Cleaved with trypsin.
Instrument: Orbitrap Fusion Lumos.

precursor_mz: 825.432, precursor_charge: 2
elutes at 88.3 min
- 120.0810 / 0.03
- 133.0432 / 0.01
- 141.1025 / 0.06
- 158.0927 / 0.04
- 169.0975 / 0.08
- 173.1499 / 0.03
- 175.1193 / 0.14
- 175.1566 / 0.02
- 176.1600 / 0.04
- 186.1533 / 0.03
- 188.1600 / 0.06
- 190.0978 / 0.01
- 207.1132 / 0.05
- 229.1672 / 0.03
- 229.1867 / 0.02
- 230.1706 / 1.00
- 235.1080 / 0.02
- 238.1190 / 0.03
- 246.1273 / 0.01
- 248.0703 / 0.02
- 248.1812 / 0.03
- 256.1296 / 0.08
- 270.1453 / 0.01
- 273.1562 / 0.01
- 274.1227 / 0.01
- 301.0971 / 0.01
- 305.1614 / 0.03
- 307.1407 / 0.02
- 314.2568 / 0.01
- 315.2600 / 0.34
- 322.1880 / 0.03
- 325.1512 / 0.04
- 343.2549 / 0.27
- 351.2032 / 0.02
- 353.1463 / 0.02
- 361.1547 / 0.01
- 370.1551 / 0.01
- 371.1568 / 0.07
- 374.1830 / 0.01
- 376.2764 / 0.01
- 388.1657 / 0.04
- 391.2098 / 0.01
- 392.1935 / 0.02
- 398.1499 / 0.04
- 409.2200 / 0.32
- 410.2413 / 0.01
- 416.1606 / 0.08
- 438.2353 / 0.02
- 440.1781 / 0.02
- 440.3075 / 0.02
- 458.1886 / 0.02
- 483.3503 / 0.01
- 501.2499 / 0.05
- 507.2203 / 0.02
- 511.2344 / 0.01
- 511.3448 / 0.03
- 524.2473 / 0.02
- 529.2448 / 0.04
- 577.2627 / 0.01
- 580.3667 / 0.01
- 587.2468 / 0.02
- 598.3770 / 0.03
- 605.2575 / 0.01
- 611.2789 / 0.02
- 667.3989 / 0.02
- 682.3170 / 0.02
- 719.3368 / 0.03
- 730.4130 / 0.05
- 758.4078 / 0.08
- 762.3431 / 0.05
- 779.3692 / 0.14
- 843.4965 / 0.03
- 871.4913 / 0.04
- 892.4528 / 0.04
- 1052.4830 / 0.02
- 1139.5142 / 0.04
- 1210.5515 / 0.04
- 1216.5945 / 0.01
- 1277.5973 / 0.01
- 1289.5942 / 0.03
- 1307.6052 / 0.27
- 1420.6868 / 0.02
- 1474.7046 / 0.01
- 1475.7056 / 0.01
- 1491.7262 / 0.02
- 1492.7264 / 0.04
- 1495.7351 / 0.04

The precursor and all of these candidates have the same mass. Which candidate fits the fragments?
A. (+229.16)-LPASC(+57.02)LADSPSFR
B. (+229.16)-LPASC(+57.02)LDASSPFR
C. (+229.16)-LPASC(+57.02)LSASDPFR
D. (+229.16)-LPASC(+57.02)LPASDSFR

Candidate D. Matched b and y fragment ions: 15 for A, 14 for B, 14 for C and 18 for D.

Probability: 99%
Ion assignments: [(120.0810, "Imm-F"), (133.0432, "Imm-C(cam)"), (141.1025, "int. PA-CO"), (158.0927, "y1-NH3"), (169.0975, "int. PA"), (175.1193, "y1"), (207.1132, "int. SF-CO"), (230.1706, "tag ion"), (235.1080, "int. SF"), (238.1190, "int. PAS-H2O"), (246.1273, "int. C(+57.02)L-CO"), (248.0703, "int. SC(+57.02)"), (256.1296, "int. PAS"), (274.1227, "int. C(+57.02)L"), (305.1614, "y2-NH3"), (315.2600, "a1"), (322.1880, "y2"), (343.2549, "b1"), (361.1547, "int. SC(+57.02)L"), (371.1568, "int. PASD"), (391.2098, "y3-H2O"), (392.1935, "y3-NH3"), (409.2200, "y3"), (416.1606, "int. PASC(+57.02)"), (440.3075, "b2"), (458.1886, "int. PASDS"), (483.3503, "a3"), (507.2203, "y4-NH3"), (511.3448, "b3"), (524.2473, "y4"), (529.2448, "int. PASC(+57.02)L"), (580.3667, "b4-H2O"), (598.3770, "b4"), (605.2575, "int. PASDSF"), (611.2789, "y5"), (682.3170, "y6"), (730.4130, "a5"), (758.4078, "b5"), (762.3431, "y7-NH3"), (779.3692, "y7"), (843.4965, "a6"), (871.4913, "b6"), (892.4528, "y8"), (1052.4830, "y9"), (1139.5142, "y10"), (1210.5515, "y11"), (1289.5942, "y12-H2O"), (1307.6052, "y12")]